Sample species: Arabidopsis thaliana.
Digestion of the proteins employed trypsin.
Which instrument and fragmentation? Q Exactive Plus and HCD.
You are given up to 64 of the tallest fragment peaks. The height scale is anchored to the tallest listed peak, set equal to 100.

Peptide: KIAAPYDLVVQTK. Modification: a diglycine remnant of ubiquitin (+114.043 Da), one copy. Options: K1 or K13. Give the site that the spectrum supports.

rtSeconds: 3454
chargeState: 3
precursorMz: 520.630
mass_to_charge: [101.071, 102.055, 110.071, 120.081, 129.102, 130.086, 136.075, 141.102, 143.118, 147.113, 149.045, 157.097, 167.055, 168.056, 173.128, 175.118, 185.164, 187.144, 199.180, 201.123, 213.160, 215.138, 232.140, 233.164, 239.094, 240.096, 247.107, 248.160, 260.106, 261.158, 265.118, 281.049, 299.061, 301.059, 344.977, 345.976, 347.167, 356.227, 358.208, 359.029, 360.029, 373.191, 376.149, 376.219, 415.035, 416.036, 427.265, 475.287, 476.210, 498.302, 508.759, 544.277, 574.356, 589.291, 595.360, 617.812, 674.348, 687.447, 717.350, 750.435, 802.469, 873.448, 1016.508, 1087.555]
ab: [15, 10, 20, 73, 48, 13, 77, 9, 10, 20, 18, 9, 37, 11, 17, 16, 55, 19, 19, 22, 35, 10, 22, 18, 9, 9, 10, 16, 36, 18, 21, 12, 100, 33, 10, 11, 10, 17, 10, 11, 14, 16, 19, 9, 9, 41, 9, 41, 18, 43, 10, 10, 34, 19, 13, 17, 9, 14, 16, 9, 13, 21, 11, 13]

y4 at 475.287, b4 at 498.302 and y5 at 574.356 will fit K1 but will not fit K13. The modification resides on K1; written in full, K[GG]IAAPYDLVVQTK.

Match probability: 0.99
Annotation: 136.075 imm Y; 129.102 y1-H2O; 498.302 b4; 475.287 y4; 574.356 y5; 873.448 b7; 147.113 y1; 376.149 int. PYD; 356.227 b2; 248.160 y2; 101.071 imm Q; 687.447 y6; 130.086 y1-NH3; 802.469 y7; 595.360 b5; 358.208 y3-H2O; 376.219 y3; 427.265 b3